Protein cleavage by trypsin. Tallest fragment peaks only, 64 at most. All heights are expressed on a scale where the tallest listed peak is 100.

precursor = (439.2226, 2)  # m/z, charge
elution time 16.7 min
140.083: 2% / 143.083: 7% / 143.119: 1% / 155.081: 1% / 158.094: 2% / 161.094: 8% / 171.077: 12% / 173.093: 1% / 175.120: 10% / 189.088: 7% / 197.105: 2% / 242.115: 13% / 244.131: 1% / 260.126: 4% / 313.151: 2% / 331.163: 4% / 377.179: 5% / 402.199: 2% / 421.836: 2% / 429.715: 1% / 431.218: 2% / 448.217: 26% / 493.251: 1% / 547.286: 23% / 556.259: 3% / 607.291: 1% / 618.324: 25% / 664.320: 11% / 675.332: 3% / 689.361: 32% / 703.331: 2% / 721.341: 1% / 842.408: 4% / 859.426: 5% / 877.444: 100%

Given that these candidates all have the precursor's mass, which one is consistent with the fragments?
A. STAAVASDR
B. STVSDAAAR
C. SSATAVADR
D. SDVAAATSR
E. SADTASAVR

A.

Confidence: very high
Peak assignments:
y1+: 175.120
y3+: 377.179
y4+: 448.217
y5+: 547.286
y6+: 618.324
y7+: 689.361
b2+: 189.088
b3+: 260.126
b4+: 331.163
b8+: 703.331
y1-NH3+: 158.094
b2-H2O+: 171.077
b3-H2O+: 242.115
b4-H2O+: 313.151
a2+: 161.094
a8+: 675.332
precursor+: 877.444
internal-AA: 143.083
internal-TA-H2O: 155.081
internal-TA: 173.093
internal-TAA: 244.131